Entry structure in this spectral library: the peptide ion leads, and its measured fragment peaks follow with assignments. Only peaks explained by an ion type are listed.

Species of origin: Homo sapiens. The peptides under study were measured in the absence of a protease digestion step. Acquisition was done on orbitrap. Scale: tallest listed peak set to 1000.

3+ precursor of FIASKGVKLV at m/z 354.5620
118.09 66 y1, 120.08 1000 imm(F), 231.17 47 y2, 233.16 171 a2, 261.16 18 b2,
285.19 26 internal KGV, 359.26 31 y3, 398.28 89 internal GVKL, 401.26 23 y8 2+, 515.35 41 y5,
643.45 32 y6, 730.48 30 y7, 801.52 27 y8
Estimated confidence: secure, 99%

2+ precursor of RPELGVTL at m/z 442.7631
112.09 42 imm(R-NH3), 132.10 353 y1, 215.14 75 y2-H2O, 233.15 293 y2, 240.13 79 b4-NH3 2+,
254.16 56 b2, 258.15 23 internal GVT, 365.19 30 b3-H2O, 371.23 74 y4-H2O, 383.20 69 b3,
468.29 26 a4, 496.29 60 b4, 525.31 92 a5, 536.28 34 b5-NH3, 553.31 560 b5,
624.38 1000 a6, 652.38 453 b6, 725.43 304 a7, 735.41 138 b7-H2O, 753.43 317 b7
Estimated confidence: secure, 99%

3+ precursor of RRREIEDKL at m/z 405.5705
112.09 24 imm(R-NH3), 132.10 158 y1, 148.60 17 b2-NH3 2+, 157.11 35 b2 2+, 226.65 31 b3-NH3 2+,
260.20 27 y2, 313.21 24 b2, 412.23 137 b6-NH3 2+, 420.74 123 b6 2+, 469.25 82 b7-H2O 2+,
469.31 143 b3, 533.30 19 b8-H2O 2+, 581.33 70 b4-NH3, 938.48 635 b7-NH3, 955.51 1000 b7,
1065.59 106 b8-H2O, 1066.58 216 b8-NH3, 1083.61 665 b8
Estimated confidence: probable, 90%

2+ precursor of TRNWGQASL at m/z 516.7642
112.09 33 imm(R-NH3), 132.10 529 y1, 159.09 104 imm(W), 201.12 189 y2-H2O, 219.13 446 y2,
258.16 89 b2, 272.16 43 y3-H2O, 299.64 36 b5-NH3 2+, 308.15 82 b5 2+, 355.17 66 b3-NH3,
363.67 28 b6-NH3 2+, 372.18 37 b6 2+, 372.20 124 b3, 407.70 28 b7 2+, 442.70 26 b8-NH3 2+,
530.28 139 a4, 541.25 49 b4-NH3, 558.28 211 b4, 587.31 64 a5, 598.27 37 b5-NH3,
615.30 533 b5, 715.36 639 a6, 726.33 53 b6-NH3, 743.36 877 b6, 786.40 1000 a7,
797.37 27 b7-NH3, 814.40 310 b7, 873.43 228 a8, 883.42 70 b8-H2O, 901.43 112 b8
Estimated confidence: secure, 99%